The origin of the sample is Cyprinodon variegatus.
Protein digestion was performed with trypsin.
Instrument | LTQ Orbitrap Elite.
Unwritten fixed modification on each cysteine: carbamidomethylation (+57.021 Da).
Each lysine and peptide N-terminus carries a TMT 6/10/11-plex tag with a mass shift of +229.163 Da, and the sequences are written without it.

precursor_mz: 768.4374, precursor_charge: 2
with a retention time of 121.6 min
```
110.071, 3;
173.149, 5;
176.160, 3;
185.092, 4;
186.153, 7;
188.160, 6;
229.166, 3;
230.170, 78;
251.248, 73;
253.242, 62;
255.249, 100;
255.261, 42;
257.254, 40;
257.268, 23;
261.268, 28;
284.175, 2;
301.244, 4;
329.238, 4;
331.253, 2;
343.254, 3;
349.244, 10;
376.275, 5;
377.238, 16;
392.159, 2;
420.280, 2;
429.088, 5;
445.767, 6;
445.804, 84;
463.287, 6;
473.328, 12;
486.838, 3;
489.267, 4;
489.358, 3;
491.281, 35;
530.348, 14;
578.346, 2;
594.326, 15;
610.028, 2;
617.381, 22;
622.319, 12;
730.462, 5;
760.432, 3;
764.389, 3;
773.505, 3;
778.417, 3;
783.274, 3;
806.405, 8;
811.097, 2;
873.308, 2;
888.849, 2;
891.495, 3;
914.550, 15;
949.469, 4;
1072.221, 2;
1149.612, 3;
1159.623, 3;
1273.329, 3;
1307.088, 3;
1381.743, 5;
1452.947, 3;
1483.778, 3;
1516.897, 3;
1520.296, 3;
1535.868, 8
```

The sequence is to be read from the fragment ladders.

Precursor m/z 768.4374, charge 2+, neutral mass 1534.860 Da.

y series read C-terminus first; origin at water plus a proton (19.018):
y1 376.275: +357.257 = K(+229.16)
y2 473.328: +97.053 = P
y3 530.348: +57.020 = G
y4 617.381: +87.033 = S
y5 730.462: +113.081 = L/I
y7 914.550: +184.088 = possibly P + S
y9 1159.623: +245.073 = possibly M + N
From the last y ion to the whole peptide (MH+): 376.24 = F with the terminal +229.16

b ions, from the N-terminus, starting at a proton (1.007):
b1 377.238: +376.231 = F with the terminal +229.16
b2 491.281: +114.043 = N
b3 622.319: +131.038 = M
b5 806.405: +184.086 = possibly P + S

What the steps support is FNM{184.086}LSGPK; they leave the rest open. Read L as L or I.

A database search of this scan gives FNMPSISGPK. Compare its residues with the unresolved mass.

Gap 184.086 -> PS (184.085)
Calculated mass 1534.858 Da; observed 1534.860 Da.

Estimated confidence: 99%
Peaks accounted for: cleaved tag 230.170, a1 349.244, y1 376.275, b1 377.238, a2 463.287, y2 473.328, b2 491.281, y3 530.348, a3 594.326, y4 617.381, b3 622.319, y5 730.462, b5 806.405, y7 914.550, y9 1159.623, precursor 1535.868